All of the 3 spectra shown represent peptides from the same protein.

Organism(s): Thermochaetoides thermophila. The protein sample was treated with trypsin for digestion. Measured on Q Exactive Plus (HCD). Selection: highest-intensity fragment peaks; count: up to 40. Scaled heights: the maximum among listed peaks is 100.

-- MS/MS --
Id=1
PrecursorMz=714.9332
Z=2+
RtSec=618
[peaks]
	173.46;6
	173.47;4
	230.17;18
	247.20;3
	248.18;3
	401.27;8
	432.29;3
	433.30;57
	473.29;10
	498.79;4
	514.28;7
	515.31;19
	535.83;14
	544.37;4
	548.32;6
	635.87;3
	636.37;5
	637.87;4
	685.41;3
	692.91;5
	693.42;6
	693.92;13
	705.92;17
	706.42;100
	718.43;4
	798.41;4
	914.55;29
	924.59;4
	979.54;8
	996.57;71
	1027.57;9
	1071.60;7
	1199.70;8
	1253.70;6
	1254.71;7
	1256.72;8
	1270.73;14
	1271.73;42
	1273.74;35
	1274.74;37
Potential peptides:
1) [TMT6plex]-ERPVAVN[Deamidated]GK[TMT6plex] 98%
Labelled peaks: {"433.30": "y2", "548.32": "y3", "718.43": "y5", "914.55": "y7", "535.83": "y8++", "515.31": "b2", "996.57": "b7", "498.79": "b7++", "693.42": "b4-H2O", "979.54": "b7-NH3", "705.92": "parent-H2O++", "706.42": "parent-NH3++", "230.17": "whole tag"}

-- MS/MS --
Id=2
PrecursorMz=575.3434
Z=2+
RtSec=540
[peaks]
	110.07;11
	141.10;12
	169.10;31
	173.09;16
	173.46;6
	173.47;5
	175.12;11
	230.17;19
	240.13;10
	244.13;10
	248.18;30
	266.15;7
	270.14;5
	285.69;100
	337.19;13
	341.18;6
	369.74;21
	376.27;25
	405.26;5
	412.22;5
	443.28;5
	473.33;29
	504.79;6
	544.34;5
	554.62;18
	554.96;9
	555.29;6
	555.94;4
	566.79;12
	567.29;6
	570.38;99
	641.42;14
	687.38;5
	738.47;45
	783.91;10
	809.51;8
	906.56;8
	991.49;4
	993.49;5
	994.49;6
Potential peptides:
1) TAAPAPAPPK[TMT6plex] 99%
Labelled peaks: {"376.27": "y1", "473.33": "y2", "570.38": "y3", "641.42": "y4", "738.47": "y5", "369.74": "y5++", "809.51": "y6", "405.26": "y6++", "906.56": "y7", "173.09": "b2", "244.13": "b3", "341.18": "b4", "412.22": "b5", "141.10": "internal AP-CO", "169.10": "internal AP", "240.13": "internal AAP", "266.15": "internal PAP", "337.19": "internal APAP", "230.17": "whole tag"}

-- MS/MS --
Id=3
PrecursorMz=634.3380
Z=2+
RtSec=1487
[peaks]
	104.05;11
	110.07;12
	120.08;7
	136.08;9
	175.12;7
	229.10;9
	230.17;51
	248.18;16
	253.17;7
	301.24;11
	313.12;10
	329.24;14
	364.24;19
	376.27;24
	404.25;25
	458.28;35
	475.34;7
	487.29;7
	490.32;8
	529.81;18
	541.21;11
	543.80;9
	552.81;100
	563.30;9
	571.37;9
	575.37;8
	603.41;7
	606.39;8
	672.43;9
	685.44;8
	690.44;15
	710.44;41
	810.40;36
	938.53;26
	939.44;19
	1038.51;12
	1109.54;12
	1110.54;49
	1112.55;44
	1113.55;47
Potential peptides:
1) [TMT6plex]-VEIRPMMY 99%
Labelled peaks: {"313.12": "y2", "541.21": "y4", "810.40": "y6", "939.44": "y7", "329.24": "b1", "458.28": "b2", "571.37": "b3", "364.24": "b4++", "543.80": "b7++", "710.44": "b4-NH3", "404.25": "b5-NH3++", "938.53": "b6-NH3", "301.24": "a1", "104.05": "imm M", "136.08": "imm Y", "230.17": "whole tag"}

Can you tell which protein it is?
dihydrolipoyllysine-residue succinyltransferase (CTHT_0048180, G0SAX9, Chaetomium thermophilum).

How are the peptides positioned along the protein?
TAAPAPAPPK (154-163), ERPVAVNGK (370-378), VEIRPMMY (379-386).

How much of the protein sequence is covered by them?
The peptides include 27 of the 420 residues of the protein (6%).